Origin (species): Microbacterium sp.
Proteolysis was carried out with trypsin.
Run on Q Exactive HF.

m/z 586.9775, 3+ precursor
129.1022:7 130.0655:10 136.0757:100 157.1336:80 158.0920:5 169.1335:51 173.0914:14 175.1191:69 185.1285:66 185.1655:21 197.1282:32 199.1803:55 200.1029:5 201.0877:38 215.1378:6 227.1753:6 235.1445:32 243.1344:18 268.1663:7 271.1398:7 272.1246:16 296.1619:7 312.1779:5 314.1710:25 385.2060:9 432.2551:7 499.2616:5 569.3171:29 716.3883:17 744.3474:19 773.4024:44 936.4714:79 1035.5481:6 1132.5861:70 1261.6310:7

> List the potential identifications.
  LAEALEPVYGFGSLHR, firm, 99%

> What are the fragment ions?
136.08 (Y immonium), 157.13 (a2), 158.09 (y1-NH3), 169.13 (int. PV-CO), 173.09 (int. AE-CO), 175.12 (y1), 185.13 (b2), 197.13 (int. PV), 201.09 (int. AE), 215.14 (int. LE-CO), 243.13 (int. LE), 272.12 (int. AEA), 296.16 (b3-H2O), 312.18 (y2), 314.17 (b3), 385.21 (b4), 569.32 (y5), 716.39 (y6), 773.40 (y7), 936.47 (y8), 1035.55 (y9), 1132.59 (y10), 1261.63 (y11)

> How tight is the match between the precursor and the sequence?
Calc. m/z 586.9773, error +0.3 ppm.

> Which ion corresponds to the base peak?
The peak at m/z 136.0757 is the ion Y immonium, which here means the immonium ion of tyrosine.

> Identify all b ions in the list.
b2, b3 and b4.